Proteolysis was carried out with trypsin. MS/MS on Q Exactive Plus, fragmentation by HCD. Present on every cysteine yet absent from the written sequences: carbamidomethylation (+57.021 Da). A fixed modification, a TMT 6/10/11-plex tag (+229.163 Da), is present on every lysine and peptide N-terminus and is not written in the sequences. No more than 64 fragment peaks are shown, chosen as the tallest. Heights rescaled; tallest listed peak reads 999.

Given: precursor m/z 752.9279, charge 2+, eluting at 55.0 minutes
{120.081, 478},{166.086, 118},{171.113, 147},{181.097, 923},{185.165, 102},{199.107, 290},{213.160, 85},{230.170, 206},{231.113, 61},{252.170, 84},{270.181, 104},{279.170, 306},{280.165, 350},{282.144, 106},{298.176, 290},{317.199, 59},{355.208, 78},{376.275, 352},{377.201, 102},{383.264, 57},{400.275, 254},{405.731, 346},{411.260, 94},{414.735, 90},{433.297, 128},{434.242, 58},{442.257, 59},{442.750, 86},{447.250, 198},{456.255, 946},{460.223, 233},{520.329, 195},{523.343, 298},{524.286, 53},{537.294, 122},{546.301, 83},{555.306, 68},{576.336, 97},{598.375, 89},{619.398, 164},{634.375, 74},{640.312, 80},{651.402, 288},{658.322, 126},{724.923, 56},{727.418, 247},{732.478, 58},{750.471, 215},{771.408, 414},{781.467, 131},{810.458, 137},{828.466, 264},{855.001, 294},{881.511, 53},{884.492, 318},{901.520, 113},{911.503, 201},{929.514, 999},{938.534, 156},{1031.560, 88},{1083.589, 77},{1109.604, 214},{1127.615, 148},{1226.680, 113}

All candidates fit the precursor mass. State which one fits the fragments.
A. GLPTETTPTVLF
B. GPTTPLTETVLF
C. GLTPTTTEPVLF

Choice A, GLPTETTPTVLF. Matches among the b and y ions: 10 for A, 4 for B and 7 for C.

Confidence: 0.99
Annotation:
ion	m/z
y1+	166.086
y2+	279.170
y5+	576.336
b2+	400.275
b4+	598.375
b5+	727.418
b6+	828.466
b7+	929.514
b9+	1127.615
b10+	1226.680
b6-H2O+	810.458
b7-H2O+	911.503
b9-H2O+	1109.604
a7+	901.520
internal-PTV-H2O	280.165
internal-PTV	298.176
internal-PTVL	411.260
immonium F	120.081
cleaved tag	230.170